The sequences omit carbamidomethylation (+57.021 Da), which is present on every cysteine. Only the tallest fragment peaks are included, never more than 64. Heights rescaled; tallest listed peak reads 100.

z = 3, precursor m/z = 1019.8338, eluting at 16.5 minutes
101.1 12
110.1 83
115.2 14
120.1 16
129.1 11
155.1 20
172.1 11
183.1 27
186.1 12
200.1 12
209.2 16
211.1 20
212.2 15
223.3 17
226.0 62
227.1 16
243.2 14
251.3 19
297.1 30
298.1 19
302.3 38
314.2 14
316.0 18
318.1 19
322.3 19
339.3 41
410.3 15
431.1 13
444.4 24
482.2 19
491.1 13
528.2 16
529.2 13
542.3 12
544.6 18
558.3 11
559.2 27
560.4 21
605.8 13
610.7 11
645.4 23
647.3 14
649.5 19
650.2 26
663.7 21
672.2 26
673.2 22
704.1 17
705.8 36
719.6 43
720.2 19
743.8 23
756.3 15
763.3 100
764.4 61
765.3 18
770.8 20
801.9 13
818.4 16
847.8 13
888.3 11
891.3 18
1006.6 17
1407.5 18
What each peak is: 650.2 (y5), 763.3 (y6 +L), 1006.6 (y9 +GAD), 704.1 (y13++), 211.1 (b2 +LP), 339.3 (b3 +Q), 672.2 (b6 +AFD), 559.2 (b9++ +FCH), 719.6 (b12++ +LAH), 318.1 (y2-NH3), 431.1 (y3-NH3), 801.9 (y15-H2O++), 183.1 (a2), 410.3 (b4 or b7++), 110.1 (immonium H), 120.1 (immonium F), 764.4 (y6 isotope)
Best candidate: LPQAFDFCHLAHLTPGFVGADLMALCR
Match confidence: 90%
Theoretical neutral mass: 3056.4823 Da
Bonds covered: 9 of 26
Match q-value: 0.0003
Residues whose order the peaks leave open: L1-P2, A4-D6, F7-H9, L10-H12, L13-T14, P15-V18, G19-D21, M23-R27

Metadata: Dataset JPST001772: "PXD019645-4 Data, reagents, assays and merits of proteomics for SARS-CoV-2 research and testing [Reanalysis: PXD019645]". Digestion: trypsin. Instrument = Orbitrap Fusion Lumos. Fragment m/z values are accurate only to about 0.5.